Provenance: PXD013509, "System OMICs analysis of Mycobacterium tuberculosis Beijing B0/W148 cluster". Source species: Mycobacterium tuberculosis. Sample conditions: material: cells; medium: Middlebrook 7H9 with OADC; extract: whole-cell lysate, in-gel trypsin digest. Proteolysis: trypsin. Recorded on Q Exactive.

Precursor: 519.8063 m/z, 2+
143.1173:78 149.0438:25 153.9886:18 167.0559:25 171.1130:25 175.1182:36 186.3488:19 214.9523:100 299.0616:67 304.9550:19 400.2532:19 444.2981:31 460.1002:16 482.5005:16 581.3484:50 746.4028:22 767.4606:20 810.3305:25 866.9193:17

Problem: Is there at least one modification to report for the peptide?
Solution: No reportable modification.

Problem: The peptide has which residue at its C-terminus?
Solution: R, that is, arginine.

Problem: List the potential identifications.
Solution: GLTSVHVAVR (0.99)

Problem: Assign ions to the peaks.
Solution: 175.1182 is y1 | 444.2981 is y4 | 581.3484 is y5 | 767.4606 is y7 | 171.1130 is b2 | 143.1173 is a2